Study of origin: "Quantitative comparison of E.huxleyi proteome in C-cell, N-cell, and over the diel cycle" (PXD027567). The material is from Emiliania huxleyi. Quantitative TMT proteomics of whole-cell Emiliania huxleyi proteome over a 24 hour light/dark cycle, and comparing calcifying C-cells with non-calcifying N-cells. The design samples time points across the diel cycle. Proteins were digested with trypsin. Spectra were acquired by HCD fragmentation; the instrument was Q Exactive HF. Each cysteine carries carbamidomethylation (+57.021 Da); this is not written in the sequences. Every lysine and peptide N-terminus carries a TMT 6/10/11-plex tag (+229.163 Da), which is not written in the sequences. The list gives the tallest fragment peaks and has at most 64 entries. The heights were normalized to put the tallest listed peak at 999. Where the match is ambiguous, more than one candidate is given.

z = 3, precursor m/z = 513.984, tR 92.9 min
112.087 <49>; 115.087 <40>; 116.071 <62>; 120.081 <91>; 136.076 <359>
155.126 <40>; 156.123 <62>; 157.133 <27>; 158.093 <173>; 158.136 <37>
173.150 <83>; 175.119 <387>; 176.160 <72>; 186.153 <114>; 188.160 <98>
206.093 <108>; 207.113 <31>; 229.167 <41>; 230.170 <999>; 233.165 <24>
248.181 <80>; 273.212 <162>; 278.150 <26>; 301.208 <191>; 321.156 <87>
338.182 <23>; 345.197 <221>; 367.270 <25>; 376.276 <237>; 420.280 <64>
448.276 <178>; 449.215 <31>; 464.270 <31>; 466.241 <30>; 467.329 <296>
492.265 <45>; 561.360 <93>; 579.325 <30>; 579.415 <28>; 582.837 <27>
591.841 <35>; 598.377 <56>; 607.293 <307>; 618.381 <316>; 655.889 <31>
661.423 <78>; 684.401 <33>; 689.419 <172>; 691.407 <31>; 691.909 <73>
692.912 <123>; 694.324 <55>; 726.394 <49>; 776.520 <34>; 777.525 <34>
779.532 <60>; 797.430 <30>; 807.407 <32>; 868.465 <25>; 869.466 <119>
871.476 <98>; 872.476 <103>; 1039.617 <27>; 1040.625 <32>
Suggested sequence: DFDSLKK
Confidence: very high
Calculated monoisotopic mass: 1538.9277 Da
Matched intensity: 36%
Bonds covered: 6 of 6
Explained peaks:
y1 376.28
y2 2+ 367.27
y4 2+ 467.33
y6 2+ 598.38
b1 345.20
b2 492.27
b3 607.29
b4 694.32
b5 807.41
b6 2+ 582.84
a2 464.27
imm(F) 120.08
whole tag 230.17
Further peaks fit a co-eluting peptide: AFLGAYR/2 at m/z 513.80, with y1 175.12, y2 338.18, b2 448.28, y4 466.24, b3 561.36, y5 579.33, b4 618.38, b5 689.42, y6 726.39